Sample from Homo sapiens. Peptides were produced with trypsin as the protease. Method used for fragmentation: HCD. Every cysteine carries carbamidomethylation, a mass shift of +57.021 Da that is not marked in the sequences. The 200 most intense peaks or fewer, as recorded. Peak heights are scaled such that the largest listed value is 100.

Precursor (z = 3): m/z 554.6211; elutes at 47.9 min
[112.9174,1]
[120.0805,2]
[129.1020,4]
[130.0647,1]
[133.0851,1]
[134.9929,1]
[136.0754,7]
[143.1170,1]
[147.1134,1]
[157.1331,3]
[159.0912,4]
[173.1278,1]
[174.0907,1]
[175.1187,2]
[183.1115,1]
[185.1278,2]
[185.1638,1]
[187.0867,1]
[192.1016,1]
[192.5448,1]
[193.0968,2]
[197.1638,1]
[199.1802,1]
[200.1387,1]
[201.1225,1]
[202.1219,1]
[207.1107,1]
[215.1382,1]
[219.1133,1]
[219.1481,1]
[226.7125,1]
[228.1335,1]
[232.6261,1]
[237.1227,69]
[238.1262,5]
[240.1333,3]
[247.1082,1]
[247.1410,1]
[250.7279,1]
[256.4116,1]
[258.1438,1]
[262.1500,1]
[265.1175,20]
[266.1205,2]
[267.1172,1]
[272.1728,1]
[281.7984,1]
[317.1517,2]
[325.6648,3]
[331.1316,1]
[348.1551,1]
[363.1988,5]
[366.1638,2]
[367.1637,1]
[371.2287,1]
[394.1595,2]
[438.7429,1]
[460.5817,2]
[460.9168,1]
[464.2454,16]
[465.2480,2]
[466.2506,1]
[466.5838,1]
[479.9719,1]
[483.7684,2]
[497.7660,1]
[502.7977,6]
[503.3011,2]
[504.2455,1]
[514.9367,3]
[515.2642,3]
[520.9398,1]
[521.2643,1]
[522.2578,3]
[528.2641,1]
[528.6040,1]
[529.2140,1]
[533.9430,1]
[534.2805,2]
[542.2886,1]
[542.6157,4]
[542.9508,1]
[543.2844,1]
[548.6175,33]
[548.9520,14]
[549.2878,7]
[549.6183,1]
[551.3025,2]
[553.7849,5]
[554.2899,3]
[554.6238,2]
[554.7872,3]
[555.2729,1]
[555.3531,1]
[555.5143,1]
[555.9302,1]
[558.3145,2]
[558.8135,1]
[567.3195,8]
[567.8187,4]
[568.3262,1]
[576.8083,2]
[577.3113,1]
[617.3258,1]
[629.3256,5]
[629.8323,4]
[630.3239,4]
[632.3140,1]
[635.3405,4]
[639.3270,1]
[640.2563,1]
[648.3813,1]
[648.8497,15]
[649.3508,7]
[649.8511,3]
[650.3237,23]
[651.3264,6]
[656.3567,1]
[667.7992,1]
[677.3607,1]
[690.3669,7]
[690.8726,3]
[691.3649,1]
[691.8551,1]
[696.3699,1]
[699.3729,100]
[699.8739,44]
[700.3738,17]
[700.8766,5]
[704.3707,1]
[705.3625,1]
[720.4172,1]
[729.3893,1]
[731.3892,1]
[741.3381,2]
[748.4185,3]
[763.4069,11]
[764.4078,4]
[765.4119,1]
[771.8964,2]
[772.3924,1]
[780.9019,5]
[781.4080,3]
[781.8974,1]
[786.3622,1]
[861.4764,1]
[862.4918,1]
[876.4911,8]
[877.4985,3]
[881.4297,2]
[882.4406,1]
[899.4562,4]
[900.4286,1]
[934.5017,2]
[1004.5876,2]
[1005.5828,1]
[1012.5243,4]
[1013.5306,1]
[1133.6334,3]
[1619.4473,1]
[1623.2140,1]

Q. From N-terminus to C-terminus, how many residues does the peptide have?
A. 13 residues long.

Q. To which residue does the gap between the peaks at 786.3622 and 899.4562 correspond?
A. The separation is 113.0940, consistent with leucine or isoleucine (L/I) at residue mass 113.0841.

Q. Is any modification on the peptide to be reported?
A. No, nothing to report.

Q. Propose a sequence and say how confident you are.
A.
#1 TYTYEKLLWTTSR 0.99

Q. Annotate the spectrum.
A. immonium Y 136.08, immonium W 159.09, y1 175.12, y4²⁺ 232.63, a2 237.12, a2 isotope 238.13, EK-H2O internal 240.13, b2-H2O 247.11, EK internal 258.14, y2 262.15, b2 265.12, b2 isotope 266.12, y5-NH3²⁺ 317.15, y5²⁺ 325.66, b3-H2O 348.16, y3 363.20, b3 366.16, b3 isotope 367.16, EKL internal 371.23, TYE internal 394.16, y4 464.25, y4 isotope 465.25, y4 2nd isotope 466.25, y11³⁺ 466.58, b8-H2O²⁺ 497.77, y8²⁺ 502.80, y8²⁺ isotope 503.30, y12³⁺ 520.94, TYEK internal 522.26, parent-H2O³⁺ 548.62, parent-H2O³⁺ isotope 548.95, parent-H2O³⁺ 2nd isotope 549.29, parent-H2O³⁺ 3rd isotope 549.62, parent³⁺ 554.62, y9-H2O²⁺ 558.31, y9-H2O²⁺ isotope 558.81, y9²⁺ 567.32, y9²⁺ isotope 567.82, y5-H2O 632.31, b5-H2O 640.26, y10²⁺ 648.85, y10²⁺ isotope 649.35, y10²⁺ 2nd isotope 649.85, y5 650.32, y5 isotope 651.33, y11-H2O²⁺ 690.37, y11-H2O²⁺ isotope 690.87, b11-H2O²⁺ 691.86, y11²⁺ 699.37, y11²⁺ isotope 699.87, y11²⁺ 2nd isotope 700.37, y11²⁺ 3rd isotope 700.88, y6 763.41, y6 isotope 764.41, y6 2nd isotope 765.41, y12-H2O²⁺ 771.90, y12-H2O²⁺ isotope 772.39, y12²⁺ 780.90, y12²⁺ isotope 781.41, b6 786.36, y7 876.49, y7 isotope 877.50, b7-H2O 881.43, b7-H2O isotope 882.44, b7 899.46, y8 1004.59, y8 isotope 1005.58, b8 1012.52, b8 isotope 1013.53, y9 1133.63